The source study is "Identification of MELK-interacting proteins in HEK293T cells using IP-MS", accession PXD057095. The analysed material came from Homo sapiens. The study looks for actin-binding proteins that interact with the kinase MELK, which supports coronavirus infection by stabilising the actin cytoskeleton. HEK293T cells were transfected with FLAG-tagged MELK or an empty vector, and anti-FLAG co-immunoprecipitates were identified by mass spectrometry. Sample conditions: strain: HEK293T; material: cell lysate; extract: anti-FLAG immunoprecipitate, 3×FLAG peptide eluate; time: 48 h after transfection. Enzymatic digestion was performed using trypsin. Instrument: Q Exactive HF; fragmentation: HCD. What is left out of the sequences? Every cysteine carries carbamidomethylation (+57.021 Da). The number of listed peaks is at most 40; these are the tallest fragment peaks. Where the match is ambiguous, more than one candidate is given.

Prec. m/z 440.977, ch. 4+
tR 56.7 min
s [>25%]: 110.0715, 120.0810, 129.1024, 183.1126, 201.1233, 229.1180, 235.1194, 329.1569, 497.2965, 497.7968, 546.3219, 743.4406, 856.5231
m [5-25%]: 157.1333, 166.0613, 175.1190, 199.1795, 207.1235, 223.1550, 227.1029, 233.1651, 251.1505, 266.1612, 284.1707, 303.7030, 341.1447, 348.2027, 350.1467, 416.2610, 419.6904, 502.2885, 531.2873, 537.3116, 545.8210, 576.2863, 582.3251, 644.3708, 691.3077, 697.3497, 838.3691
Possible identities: {"DLKPENLLFDEYHK": "highly likely, 90%"}
PTMs: none; Chemical formula: C81H121N19O25; Calculated mass: 1759.8781 Da; Share of listed intensity explained: 39%; Bonds covered: 5 of 13; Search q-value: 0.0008; Source protein: Maternal embryonic leucine zipper kinase (MELK, Q14680); Observed mass: 1759.879 Da; Stretches of unproven order: D1-L2, K3-N6, D10-Y12, H13-K14
What each peak is: 110.0715 = imm(H); 120.0810 = imm(F); 129.1024 = y_1-H2O; 201.1233 = a_2; 229.1180 = b_2; 266.1612 = y_2-H2O; 284.1707 = y_2; 341.1447 = int. PEN; 419.6904 = y_6++; 691.3077 = y_5; 697.3497 = b_6; 838.3691 = y_6